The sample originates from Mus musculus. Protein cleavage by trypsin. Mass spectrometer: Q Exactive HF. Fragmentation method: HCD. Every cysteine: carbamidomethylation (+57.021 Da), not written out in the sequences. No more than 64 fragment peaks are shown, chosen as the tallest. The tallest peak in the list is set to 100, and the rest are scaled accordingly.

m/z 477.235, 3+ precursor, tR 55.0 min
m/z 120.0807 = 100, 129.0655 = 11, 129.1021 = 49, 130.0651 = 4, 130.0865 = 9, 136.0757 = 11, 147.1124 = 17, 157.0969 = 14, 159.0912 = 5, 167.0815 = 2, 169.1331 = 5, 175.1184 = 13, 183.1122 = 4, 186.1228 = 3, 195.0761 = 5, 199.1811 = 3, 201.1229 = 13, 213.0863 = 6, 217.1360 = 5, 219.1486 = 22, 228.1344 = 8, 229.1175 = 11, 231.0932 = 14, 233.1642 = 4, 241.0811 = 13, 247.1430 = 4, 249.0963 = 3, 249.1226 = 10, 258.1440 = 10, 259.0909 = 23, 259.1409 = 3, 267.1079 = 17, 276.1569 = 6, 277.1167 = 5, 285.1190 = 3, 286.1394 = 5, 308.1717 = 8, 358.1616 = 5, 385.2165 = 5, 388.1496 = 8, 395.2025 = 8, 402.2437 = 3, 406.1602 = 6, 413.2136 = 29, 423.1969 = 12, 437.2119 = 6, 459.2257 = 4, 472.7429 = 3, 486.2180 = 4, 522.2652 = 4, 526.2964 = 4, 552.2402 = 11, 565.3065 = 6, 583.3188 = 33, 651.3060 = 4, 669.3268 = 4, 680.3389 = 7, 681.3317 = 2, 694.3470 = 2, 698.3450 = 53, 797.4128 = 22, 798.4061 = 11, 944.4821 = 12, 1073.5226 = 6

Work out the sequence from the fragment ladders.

The 3+ precursor ion, m/z 477.235, has neutral mass 1428.683 Da.

Reading the y ions from the C-terminus, with water plus a proton (19.018) as the start:
y1 147.1124: +128.0946 = K
y2 276.1569: +129.0445 = E
y3 413.2136: +137.0567 = H
y4 526.2964: +113.0828 = L/I
y5 583.3188: +57.0224 = G
y6 698.3450: +115.0262 = D
y7 797.4128: +99.0678 = V
y8 944.4821: +147.0693 = F
y9 1073.5226: +129.0405 = E
The last y ion falls 356.17 short of MH+, which corresponds to an unread stretch

The b series goes from the N-terminus, and its starting value is a proton (1.007):
b? 129.0655: +128.0582 = possibly Q, or A + G
b? 228.1344: +99.0689 = V
b? 486.2180: +258.0836 = tentatively E + E

Joining the ladders at b 228.1344 and y 1073.5226: 129.04 = E

The steps fix <gap 128.0582>VEEFVDGLHEK, where a mass stands for residues that they leave open. Each L may be isoleucine.

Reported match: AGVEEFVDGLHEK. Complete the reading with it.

AG weighs 128.059, for the gap of 128.0582.
Total: 1428.689 Da calculated, 1428.683 Da from the precursor.

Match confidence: 0.99
Peak assignments: imm. F 120.08; y6 698.35; y1-H2O 129.10; y5 583.32; y3 413.21; int EE 259.09; int FV-CO 219.15; y7 797.41; int HE 267.11; y1 147.11; int GV 157.10; int VE-CO 201.12; int EE-H2O 241.08; y8 944.48; int DGLH 423.20; int VE 229.12; b2 129.07; int EF-CO 249.12; y2-H2O 258.14; y1-NH3 130.09; int GLH 308.17; b3 228.13; y3-H2O 395.20; int EEF-H2O 388.15; y6-H2O 680.34; int GLHE 437.21; y2 276.16; y9 1073.52; int EEF 406.16; y5-H2O 565.31; int GVE 286.14; int EF 277.12; int VEE 358.16; y4 526.30; int FV 247.14; b5 486.22; y8++ 472.74; int HE-H2O 249.10